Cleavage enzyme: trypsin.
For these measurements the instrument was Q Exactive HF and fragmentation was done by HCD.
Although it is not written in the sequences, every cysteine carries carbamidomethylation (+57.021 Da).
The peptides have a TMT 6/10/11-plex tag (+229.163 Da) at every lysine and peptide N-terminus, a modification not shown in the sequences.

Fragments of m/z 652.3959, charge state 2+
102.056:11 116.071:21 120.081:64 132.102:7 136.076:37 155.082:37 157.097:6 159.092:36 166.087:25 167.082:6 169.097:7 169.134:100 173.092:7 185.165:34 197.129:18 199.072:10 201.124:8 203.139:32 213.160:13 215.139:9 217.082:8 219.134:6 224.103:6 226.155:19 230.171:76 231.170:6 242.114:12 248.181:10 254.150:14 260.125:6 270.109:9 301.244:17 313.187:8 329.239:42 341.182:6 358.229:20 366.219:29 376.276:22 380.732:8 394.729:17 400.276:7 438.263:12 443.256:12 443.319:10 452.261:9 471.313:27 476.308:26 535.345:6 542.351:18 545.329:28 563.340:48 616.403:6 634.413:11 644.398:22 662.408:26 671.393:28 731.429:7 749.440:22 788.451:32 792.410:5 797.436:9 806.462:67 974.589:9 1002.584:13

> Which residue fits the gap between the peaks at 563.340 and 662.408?
The separation is 99.068, consistent with valine (V) at residue mass 99.068.

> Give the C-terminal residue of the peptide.
A, alanine.

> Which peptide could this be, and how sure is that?
VFSVSGPVVIA
ID confidence: 99%
Could also be: none

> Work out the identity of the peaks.
* 203.139 = y2
* 329.239 = b1
* 476.308 = b2
* 563.340 = b3
* 662.408 = b4
* 749.440 = b5
* 806.462 = b6
* 1002.584 = b8
* 545.329 = b3-18
* 644.398 = b4-18
* 731.429 = b5-18
* 788.451 = b6-18
* 301.244 = a1
* 535.345 = a3
* 634.413 = a4
* 974.589 = a8
* 224.103 = SGP-18 internal
* 242.114 = SGP internal
* 254.150 = GPV internal
* 341.182 = VSGP internal
* 120.081 = imm F
* 230.171 = whole tag

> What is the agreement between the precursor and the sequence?
The calculated m/z is 652.3948, so the error is +1.7 ppm.